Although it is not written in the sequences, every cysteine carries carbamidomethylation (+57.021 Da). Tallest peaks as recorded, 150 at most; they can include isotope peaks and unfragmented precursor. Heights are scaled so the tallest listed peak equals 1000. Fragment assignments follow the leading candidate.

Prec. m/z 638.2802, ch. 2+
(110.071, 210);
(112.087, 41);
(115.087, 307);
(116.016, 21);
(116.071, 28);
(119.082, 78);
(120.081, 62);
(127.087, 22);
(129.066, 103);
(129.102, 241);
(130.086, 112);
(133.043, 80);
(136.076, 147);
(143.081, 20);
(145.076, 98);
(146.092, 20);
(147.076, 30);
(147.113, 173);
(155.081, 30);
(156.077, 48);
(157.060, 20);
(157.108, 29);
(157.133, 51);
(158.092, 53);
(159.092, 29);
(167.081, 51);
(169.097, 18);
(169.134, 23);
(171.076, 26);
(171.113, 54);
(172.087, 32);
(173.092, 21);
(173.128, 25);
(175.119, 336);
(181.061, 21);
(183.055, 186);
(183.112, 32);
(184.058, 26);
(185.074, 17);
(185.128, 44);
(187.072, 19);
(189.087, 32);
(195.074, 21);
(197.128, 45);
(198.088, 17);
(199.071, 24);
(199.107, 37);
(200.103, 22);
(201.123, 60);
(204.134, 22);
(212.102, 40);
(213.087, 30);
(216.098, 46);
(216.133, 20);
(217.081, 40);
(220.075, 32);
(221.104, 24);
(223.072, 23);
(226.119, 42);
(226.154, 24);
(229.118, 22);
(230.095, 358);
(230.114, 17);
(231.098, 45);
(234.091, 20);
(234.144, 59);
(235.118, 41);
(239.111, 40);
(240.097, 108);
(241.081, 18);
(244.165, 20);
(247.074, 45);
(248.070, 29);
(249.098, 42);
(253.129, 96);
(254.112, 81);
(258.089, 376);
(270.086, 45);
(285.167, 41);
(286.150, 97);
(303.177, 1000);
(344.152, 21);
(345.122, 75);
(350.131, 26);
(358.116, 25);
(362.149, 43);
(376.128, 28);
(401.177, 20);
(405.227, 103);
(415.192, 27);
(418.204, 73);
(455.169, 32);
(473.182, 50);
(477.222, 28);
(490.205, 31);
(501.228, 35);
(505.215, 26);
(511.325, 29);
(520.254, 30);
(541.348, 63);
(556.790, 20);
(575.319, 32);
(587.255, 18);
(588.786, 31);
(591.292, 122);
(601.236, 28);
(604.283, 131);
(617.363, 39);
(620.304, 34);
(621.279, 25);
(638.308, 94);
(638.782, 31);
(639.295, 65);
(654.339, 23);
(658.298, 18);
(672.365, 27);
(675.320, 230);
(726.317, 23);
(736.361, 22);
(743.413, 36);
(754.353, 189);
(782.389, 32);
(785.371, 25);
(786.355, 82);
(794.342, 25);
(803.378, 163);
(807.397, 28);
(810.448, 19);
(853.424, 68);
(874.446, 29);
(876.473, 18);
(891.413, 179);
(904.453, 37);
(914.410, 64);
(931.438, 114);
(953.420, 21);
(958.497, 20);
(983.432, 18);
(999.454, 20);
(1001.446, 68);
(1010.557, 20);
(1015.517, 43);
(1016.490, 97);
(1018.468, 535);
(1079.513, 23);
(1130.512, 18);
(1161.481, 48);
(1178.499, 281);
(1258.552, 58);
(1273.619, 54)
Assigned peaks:
y2+: 303.177
y8+: 1018.468
b2+: 258.089
a2+: 230.095
y1+: 175.119
y9+: 1178.499
y5+: 675.320
y6+: 803.378
y4+: 604.283
y7+: 931.438
y2-NH3+: 286.150
y6-NH3+: 786.355
immonium C(cam): 133.043
b3+: 345.122
y3+: 418.204
y8-NH3+: 1001.446
y7-NH3+: 914.410
y1-NH3+: 158.092
b4+: 473.182
y9-NH3+: 1161.481
internal-SQ: 216.098
a2+ M+1: 231.098
y2-H2O+: 285.167
immonium R-NH3: 112.087
y8-NH3++: 501.228
internal-CS-CO: 220.075
b4-H2O+: 455.169
immonium W: 159.092
internal-CS: 248.070
y1-H2O+: 157.108
b5+: 601.236
internal-CSQ: 376.128
internal-SQQA: 415.192
y6-H2O+: 785.371
internal-CSQ-H2O: 358.116
internal-QA: 200.103
y3-NH3+: 401.177
y4-NH3+: 587.255
y5-NH3+: 658.298
internal-SQ-H2O: 198.088
Top candidate: PCSQQAWDQR
Match confidence: 99%
Modified residues: only the fixed ones | Molecular formula: C52H78N18O18S | Calculated monoisotopic mass: 1274.5462 Da | Matched intensity: 46% | Cleavages seen: 9 of 9 | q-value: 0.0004 | Observed mass: 1274.546 Da

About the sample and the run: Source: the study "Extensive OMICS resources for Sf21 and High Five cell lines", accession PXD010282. The study covers Spodoptera frugiperda and Trichoplusia ni. Recorded for this sample: strain: Sf21; material: cells; extract: tryptic peptides, high pH reversed-phase prefractionated; method: MaxQuant Andromeda peak list, HCD FTMS. Enzymatic digestion was performed using trypsin. Charge deconvolution was applied to those fragments whose charge was readable.